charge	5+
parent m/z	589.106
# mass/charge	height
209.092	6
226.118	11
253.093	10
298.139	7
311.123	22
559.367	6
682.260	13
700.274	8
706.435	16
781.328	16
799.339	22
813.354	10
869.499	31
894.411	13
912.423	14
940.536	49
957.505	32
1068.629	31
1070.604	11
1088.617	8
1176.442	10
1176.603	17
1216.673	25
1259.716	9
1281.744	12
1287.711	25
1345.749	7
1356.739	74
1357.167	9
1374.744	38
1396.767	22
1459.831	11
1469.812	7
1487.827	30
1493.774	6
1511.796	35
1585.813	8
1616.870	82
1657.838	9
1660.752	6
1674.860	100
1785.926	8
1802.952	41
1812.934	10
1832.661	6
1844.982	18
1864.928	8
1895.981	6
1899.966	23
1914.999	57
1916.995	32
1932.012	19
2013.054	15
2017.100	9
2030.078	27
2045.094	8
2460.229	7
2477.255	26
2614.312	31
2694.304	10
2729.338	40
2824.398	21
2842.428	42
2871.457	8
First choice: VLDHC[Carbamidomethyl]SSILNKYDDNVKAYFKRGKA
Assignment confidence: 0.99
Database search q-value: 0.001
Protein's organism: Homo sapiens
Precursor neutral mass: 2940.494 Da
Cleavage: one end was not made by the enzyme
Order not fixed by the main ion series: C5-S7, N15-V16, K21-A25
Labelled peaks:
y5+	559.37
y6+ +F	706.44
y7+ +Y	869.50
y8+ +A	940.54
y9+ +K	1068.63
y11+ +NV	1281.74
y12+ +D	1396.77
y13+ +D	1511.80
y14+ +Y	1674.86
y15+ +K	1802.95
y16+ +N	1917.00
y17+ +L	2030.08
y21+	2477.26
y22+ +H	2614.31
y23+ +D	2729.34
y24+ +L	2842.43
b7+	799.34
b8+ +I	912.42
b14+	1660.75
y13-H2O+	1493.77
y14-NH3+	1657.84
y15-NH3+	1785.93
y16-NH3+	1899.97
y17-NH3+	2013.05
y21-NH3+	2460.23
y24-H2O+	2824.40
b7-H2O+	781.33
b8-H2O+	894.41
int DH	253.09

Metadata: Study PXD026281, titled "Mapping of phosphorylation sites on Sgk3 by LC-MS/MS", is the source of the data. The origin of the sample is Homo sapiens. Recorded for this sample: strain: HEK 293T cells (expression host); material: purified recombinant Sgk3 protein; extract: GluC digest. Protein digestion was performed with Glu-C. MS/MS acquired on Q Exactive. These are deconvoluted peaks, so an ion of higher charge, the precursor included, can appear at its 1+ m/z.